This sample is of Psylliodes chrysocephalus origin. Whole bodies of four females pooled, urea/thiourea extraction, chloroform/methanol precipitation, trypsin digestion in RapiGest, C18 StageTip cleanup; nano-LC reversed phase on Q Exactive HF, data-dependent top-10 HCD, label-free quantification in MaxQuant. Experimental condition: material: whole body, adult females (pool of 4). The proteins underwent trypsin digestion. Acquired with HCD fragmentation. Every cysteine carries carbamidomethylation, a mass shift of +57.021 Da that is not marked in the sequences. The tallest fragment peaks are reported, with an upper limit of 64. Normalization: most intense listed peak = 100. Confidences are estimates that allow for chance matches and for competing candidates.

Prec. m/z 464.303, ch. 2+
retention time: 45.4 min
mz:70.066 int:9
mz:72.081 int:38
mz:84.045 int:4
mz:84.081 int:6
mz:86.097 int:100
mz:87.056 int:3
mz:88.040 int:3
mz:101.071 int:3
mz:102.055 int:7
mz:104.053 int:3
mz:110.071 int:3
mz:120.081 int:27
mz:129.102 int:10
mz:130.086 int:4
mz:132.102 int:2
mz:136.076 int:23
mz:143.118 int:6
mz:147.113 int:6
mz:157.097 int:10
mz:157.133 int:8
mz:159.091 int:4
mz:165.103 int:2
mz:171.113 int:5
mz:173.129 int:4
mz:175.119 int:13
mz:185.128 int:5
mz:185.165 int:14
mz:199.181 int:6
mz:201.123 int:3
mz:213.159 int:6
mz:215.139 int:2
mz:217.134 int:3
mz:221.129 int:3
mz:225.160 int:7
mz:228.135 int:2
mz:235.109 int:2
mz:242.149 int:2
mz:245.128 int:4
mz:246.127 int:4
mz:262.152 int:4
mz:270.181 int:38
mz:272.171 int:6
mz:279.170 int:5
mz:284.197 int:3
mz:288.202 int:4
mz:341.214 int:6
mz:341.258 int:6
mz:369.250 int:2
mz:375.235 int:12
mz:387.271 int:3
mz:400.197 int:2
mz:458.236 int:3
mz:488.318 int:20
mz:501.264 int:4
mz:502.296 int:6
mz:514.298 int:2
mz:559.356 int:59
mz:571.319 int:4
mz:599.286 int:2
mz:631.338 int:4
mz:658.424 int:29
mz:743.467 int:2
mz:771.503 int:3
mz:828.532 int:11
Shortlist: {"VGLVAIISR": "80%", "VGIVAIISR": "15%"}
Measured neutral mass: 926.591 Da
Ion assignments (best match): 86.097 = immonium L/I, 559.356 = y5, 270.181 = b3, 72.081 = immonium V, 658.424 = y6, 488.318 = y4, 185.165 = internal LV-CO, 175.119 = y1, 375.235 = y3, 828.532 = y8, 129.102 = a2, 157.097 = b2, 157.133 = internal AI-CO, 143.118 = internal GL-CO, 213.159 = internal LV, 171.113 = internal GL, 185.128 = internal AI, 173.129 = internal IS-CO, 262.152 = y2, 771.503 = y7, 201.123 = internal IS, 284.197 = internal LVA, 369.250 = b4
Likely interfering peptide: FPPGEAYEDVIR (3+, m/z 464.90): 245.128 = b2, 288.202 = y2, 387.271 = y3, 502.296 = y4, 599.286 = b6, 631.338 = y5